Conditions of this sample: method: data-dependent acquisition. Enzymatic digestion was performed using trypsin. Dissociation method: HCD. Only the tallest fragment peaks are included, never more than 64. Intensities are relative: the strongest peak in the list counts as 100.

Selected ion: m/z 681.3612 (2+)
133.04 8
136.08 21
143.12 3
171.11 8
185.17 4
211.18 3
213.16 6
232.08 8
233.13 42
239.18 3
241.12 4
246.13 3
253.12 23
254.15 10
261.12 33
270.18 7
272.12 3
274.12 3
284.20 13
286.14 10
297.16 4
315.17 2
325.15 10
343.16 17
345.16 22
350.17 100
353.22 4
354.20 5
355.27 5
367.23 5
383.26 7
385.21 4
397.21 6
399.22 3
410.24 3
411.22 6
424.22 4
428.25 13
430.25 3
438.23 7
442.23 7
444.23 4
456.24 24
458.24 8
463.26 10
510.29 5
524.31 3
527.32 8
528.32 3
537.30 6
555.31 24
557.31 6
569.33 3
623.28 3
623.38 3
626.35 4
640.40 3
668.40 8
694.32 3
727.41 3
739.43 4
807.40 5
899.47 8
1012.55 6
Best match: GDLGLVIAC[+57.0215]LPYA, probability 0.99
Mods: carbamidomethylation on C9
Mass error: +1.3 ppm
Bond coverage: 9 of 12
Stretches of unproven order: G1-L3, Y12-A13
Ions assigned:
133.04 8 C(cam) immonium
136.08 21 Y immonium
143.12 3 int(LG-CO)
171.11 8 int(LG)
185.17 4 int(LV-CO)
211.18 3 n/a
213.16 6 int(LV)
232.08 8 int(AC[+57.0215])
233.13 42 int(PY-CO)
239.18 3 n/a
241.12 4 n/a
246.13 3 int(C[+57.0215]L-CO)
253.12 23 y(2)
254.15 10 n/a
261.12 33 int(PY)
270.18 7 int(GLV)
272.12 3 n/a
274.12 3 int(C[+57.0215]L)
284.20 13 int(LGL)
286.14 10 b(3)
297.16 4 n/a
315.17 2 a(4)
325.15 10 b(4)-H2O
343.16 17 b(4)
345.16 22 int(IAC[+57.0215])
350.17 100 y(3)
353.22 4 n/a
354.20 5 n/a
355.27 5 n/a
367.23 5 n/a
383.26 7 int(LGLV)
385.21 4 n/a
397.21 6 n/a
399.22 3 int(DLGL)
410.24 3 n/a
411.22 6 n/a
424.22 4 n/a
428.25 13 a(5)
430.25 3 n/a
438.23 7 b(5)-H2O
442.23 7 n/a
444.23 4 int(VIAC[+57.0215])
456.24 24 b(5)
458.24 8 int(IAC[+57.0215]L)
463.26 10 y(4)
510.29 5 n/a
524.31 3 n/a
527.32 8 n/a
528.32 3 n/a
537.30 6 b(6)-H2O
555.31 24 b(6)
557.31 6 n/a
569.33 3 n/a
623.28 3 y(5)
623.38 3 n/a
626.35 4 n/a
640.40 3 a(7)
668.40 8 b(7)
694.32 3 y(6)
727.41 3 n/a
739.43 4 b(8)
807.40 5 y(7)
899.47 8 b(9)
1012.55 6 b(10)